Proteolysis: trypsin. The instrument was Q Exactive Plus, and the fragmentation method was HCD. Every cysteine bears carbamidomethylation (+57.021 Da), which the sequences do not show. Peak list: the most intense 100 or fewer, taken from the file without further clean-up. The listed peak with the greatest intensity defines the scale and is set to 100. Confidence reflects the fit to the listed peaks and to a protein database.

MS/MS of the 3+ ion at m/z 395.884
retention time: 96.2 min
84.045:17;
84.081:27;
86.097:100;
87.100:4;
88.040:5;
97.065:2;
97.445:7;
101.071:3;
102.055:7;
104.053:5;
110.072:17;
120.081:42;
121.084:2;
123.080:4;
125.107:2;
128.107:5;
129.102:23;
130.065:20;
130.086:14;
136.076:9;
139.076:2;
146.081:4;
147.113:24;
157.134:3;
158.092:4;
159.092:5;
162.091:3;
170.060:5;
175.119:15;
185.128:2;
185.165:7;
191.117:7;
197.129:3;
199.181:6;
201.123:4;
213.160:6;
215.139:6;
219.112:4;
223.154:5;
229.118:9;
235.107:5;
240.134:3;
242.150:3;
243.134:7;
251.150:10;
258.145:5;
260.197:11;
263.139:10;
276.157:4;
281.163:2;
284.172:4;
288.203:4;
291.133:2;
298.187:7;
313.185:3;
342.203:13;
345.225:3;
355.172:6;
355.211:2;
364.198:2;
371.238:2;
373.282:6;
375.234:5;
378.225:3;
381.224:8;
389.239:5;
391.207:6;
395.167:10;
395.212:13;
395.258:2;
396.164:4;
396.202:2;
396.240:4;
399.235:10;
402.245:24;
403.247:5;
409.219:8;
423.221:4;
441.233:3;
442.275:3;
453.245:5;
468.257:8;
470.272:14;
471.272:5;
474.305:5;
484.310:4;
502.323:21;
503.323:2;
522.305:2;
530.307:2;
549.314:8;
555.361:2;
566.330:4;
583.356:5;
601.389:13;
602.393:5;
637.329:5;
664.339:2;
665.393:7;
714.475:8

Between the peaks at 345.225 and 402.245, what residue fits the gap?
The gap comes to 57.020. The residue that fits is glycine (G), residue mass 57.021.

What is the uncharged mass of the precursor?
1184.630 Da; that is (m/z − 1.00728) times 3.

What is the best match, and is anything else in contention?
1. HLGTLN(deam)FGGIR | 99%

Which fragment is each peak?
- 86.097: L/I immonium
- 87.100: L/I immonium M+1
- 110.072: H immonium
- 120.081: F immonium
- 121.084: F immonium M+1
- 158.092: y1-NH3
- 175.119: y1
- 223.154: a2
- 251.150: b2
- 288.203: y2
- 345.225: y3
- 381.224: a4
- 391.207: b4-H2O
- 402.245: y4
- 403.247: y4 M+1
- 409.219: b4
- 468.257: y9 2+
- 522.305: b5
- 549.314: y5
- 637.329: b6
- 664.339: y6